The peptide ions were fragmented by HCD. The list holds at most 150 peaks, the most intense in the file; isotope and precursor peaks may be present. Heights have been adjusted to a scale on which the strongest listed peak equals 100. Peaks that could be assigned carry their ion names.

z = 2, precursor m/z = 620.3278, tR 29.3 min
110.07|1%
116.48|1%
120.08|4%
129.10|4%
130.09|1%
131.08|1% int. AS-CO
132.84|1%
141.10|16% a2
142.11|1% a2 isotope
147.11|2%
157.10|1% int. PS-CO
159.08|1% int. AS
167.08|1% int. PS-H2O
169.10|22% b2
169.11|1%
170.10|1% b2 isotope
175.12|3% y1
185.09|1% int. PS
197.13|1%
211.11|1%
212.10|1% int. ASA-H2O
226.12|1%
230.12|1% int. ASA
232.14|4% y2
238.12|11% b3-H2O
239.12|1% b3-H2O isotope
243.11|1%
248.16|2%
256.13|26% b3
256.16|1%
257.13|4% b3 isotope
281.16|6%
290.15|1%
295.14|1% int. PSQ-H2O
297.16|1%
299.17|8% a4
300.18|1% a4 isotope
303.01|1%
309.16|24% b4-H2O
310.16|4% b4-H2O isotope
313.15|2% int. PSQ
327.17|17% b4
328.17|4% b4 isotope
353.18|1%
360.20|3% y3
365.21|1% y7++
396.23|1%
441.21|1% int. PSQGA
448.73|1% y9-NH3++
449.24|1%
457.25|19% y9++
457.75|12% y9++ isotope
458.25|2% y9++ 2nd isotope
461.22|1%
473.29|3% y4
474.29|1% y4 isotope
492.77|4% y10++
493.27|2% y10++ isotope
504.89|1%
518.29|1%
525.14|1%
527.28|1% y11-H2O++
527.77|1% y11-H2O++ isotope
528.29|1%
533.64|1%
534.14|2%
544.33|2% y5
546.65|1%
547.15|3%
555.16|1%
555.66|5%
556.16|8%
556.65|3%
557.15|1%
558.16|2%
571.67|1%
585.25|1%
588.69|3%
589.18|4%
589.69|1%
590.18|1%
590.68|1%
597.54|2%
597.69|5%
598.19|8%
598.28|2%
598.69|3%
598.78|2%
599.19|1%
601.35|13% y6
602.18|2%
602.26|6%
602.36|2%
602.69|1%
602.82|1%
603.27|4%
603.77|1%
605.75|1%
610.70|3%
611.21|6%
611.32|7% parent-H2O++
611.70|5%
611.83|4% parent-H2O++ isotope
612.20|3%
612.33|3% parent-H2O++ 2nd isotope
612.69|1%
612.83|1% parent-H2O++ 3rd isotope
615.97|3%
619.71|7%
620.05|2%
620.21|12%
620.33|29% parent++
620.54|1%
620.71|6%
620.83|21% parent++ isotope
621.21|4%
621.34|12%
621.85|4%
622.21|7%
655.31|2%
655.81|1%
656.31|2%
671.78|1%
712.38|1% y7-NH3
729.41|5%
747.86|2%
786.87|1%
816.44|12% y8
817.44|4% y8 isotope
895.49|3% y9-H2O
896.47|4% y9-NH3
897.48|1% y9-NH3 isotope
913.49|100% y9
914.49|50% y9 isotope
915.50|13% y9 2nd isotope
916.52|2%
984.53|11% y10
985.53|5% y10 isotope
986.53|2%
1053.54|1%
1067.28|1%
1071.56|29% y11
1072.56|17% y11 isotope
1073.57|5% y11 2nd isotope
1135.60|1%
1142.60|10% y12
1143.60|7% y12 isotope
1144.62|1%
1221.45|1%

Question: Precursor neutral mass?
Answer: Neutral mass: 1238.641 Da; formula: (m/z − 1.00728) × 2.

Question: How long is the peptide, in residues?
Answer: Number of residues: 13.

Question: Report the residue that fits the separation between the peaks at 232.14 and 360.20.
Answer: The two peaks differ by 128.06; this matches glutamine (Q), residue mass 128.06.

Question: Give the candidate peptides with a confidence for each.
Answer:
1) PASAPSQGALQGR	99%

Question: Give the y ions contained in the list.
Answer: y1, y2, y3, y4, y5, y6, y7, y8, y9, y10, y11 and y12.

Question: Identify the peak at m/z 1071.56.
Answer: The ion y11 accounts for m/z 1071.56: the last 11 residues (SAPSQGALQGR), charge 1+.

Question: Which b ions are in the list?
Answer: b2, b3 and b4.